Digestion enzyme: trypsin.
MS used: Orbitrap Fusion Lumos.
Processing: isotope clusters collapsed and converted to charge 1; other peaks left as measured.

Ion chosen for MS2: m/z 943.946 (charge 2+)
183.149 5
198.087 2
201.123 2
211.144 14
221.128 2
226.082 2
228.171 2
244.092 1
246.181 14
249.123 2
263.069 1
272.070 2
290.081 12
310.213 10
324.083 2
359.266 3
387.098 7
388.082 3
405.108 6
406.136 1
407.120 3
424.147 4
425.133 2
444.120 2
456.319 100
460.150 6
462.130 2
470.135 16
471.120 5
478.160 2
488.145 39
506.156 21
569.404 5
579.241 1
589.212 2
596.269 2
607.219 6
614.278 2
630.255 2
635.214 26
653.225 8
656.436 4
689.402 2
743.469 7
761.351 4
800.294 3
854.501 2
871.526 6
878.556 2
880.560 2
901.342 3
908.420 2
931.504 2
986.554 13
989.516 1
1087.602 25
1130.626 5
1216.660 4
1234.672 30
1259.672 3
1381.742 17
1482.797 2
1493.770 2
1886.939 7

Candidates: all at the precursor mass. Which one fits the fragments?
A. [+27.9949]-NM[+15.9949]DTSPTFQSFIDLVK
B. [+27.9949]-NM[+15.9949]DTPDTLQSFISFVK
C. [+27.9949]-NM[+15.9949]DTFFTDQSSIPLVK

Answer: C, [+27.9949]-NM[+15.9949]DTFFTDQSSIPLVK. Counting the matched b and y ions gives 7 for A, 6 for B and 18 for C.

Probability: 90%
Interpreted peaks:
int. IP-CO 183.149
int. SI 201.123
int. IP 211.144
int. TF-CO 221.128
b2-CH4SO+ 226.082
y2-H2O+ 228.171
int. DQ 244.092
y2+ 246.181
int. TF 249.123
int. M[+15.9949]D 263.069
b2-H2O+ 272.070
b2+ 290.081
int. PLV 310.213
y3+ 359.266
b3-H2O+ 387.098
b3-NH3+ 388.082
b3+ 405.108
y4+ 456.319
a4+ 478.160
b4-H2O+ 488.145
b4+ 506.156
y5+ 569.404
b5-H2O+ 635.214
b5+ 653.225
y6+ 656.436
y7+ 743.469
b6+ 800.294
y8-NH3+ 854.501
y8+ 871.526
b7+ 901.342
y9+ 986.554
y10+ 1087.602
y11-H2O+ 1216.660
y11+ 1234.672
y12+ 1381.742
y13+ 1482.797